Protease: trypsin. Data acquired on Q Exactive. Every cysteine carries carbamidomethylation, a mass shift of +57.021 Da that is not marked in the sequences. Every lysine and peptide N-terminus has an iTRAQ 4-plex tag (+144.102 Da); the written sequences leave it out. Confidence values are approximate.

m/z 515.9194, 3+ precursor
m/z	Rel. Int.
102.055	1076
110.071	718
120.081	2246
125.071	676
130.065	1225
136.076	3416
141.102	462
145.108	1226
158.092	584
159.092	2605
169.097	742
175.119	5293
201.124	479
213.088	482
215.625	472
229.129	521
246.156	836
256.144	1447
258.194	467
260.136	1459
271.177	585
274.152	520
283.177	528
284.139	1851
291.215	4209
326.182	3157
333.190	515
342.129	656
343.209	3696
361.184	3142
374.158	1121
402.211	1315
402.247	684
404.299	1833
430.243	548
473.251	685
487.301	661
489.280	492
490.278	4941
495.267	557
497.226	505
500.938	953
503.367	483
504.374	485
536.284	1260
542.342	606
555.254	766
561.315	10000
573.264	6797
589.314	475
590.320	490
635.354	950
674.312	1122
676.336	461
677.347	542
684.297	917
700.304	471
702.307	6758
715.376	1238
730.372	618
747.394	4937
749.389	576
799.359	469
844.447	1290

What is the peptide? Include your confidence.
DTPDEPWAFPAR
ID confidence: confident, 99%
Other candidates: -

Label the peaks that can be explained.
- 102.055: immonium E
- 120.081: immonium F
- 141.102: internal-PA-CO
- 145.108: cleaved tag
- 158.092: y1-NH3+
- 159.092: immonium W
- 169.097: internal-PA
- 175.119: y1+
- 213.088: internal-PD
- 229.129: y2-NH3+
- 246.156: y2+
- 256.144: internal-PW-CO
- 260.136: b1+
- 284.139: internal-PW
- 326.182: y3-NH3+
- 333.190: a2+
- 342.129: internal-PDE
- 343.209: y3+
- 361.184: b2+
- 430.243: a3+
- 473.251: y4-NH3+
- 490.278: y4+
- 555.254: b4-H2O+
- 561.315: y5+
- 573.264: b4+
- 674.312: a5+
- 684.297: b5-H2O+
- 702.307: b5+
- 730.372: y6-NH3+
- 747.394: y6+
- 799.359: b6+
- 844.447: y7+

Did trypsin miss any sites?
None were missed.